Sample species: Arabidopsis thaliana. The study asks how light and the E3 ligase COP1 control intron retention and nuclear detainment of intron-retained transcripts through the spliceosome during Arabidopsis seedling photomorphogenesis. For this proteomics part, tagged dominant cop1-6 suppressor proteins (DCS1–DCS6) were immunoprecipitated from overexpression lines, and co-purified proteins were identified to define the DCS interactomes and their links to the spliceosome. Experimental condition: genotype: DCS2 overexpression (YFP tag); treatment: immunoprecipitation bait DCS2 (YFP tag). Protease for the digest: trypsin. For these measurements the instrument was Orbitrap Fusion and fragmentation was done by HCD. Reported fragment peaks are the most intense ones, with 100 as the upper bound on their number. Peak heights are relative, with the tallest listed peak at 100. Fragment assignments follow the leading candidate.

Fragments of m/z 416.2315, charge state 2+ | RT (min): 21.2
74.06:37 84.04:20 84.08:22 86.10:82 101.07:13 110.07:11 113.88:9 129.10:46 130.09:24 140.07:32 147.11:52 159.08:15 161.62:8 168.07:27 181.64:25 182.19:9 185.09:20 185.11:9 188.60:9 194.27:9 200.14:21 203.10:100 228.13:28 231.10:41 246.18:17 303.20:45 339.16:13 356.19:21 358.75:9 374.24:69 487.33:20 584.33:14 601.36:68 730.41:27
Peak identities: 147.11 (y1 +K); 246.18 (y2 +V); 303.20 (y3 +G); 374.24 (y4 +A); 487.33 (y5 +I); 601.36 (y6 +N); 730.41 (y7 +E); 231.10 (b2 +TE); 129.10 (y1-H2O); 130.09 (y1-NH3); 74.06 (a1); 203.10 (a2); 200.14 (int(NI-CO)); 228.13 (int(NI)); 356.19 (int(NIAG)); 84.04 (imm. E-H2O); 84.08 (imm. K-NH3); 86.10 (imm. L/I)
Shortlist:
1) TENIAGVK [high]
Mods: none
Mass error: -1.6 ppm
Cleavages seen: 7 of 7
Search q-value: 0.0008
Protein match: V-type proton ATPase subunit D (VHA-D, Q9XGM1)
Species: Arabidopsis thaliana
Neutral mass: 830.448 Da